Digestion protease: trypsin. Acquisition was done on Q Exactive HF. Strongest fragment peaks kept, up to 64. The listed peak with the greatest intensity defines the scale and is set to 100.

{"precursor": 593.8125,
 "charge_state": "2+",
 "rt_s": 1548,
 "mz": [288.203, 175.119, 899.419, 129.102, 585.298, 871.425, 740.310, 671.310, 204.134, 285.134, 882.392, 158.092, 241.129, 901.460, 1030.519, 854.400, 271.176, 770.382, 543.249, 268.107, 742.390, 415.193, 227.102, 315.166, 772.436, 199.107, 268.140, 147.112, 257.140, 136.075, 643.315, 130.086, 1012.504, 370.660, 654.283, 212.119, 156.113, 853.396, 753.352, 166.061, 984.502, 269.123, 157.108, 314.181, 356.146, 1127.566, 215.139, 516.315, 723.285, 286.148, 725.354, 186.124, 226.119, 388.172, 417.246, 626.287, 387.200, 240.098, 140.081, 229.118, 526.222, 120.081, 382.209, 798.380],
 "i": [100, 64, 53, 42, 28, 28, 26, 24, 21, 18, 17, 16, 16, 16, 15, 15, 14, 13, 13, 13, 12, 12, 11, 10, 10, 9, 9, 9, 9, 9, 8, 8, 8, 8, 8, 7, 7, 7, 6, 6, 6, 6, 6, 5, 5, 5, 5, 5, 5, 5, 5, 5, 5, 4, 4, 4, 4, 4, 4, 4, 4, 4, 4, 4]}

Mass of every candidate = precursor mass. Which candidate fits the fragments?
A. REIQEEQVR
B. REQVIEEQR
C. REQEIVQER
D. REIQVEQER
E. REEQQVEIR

Candidate E: REEQQVEIR. Tally of matched b and y ions: 5 for A, 6 for B, 6 for C, 5 for D and 14 for E.

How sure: near certain
Peak annotations: y1-H2O+ at 157.11, y1-NH3+ at 158.09, y1+ at 175.12, int(VE) at 229.12, b2-H2O+ at 268.14, b2-NH3+ at 269.12, y2-NH3+ at 271.18, b2+ at 286.15, y2+ at 288.20, y5-NH3++ at 314.18, a3+ at 387.20, b3+ at 415.19, y3+ at 417.25, y4+ at 516.32, b4-NH3+ at 526.22, b4+ at 543.25, precursor-NH3++ at 585.30, a5+ at 643.32, b5-NH3+ at 654.28, b5+ at 671.31, b6-NH3+ at 753.35, b6+ at 770.38, y6+ at 772.44, a7+ at 871.43, b7-NH3+ at 882.39, b7+ at 899.42, y7+ at 901.46, b8+ at 1012.50, y8+ at 1030.52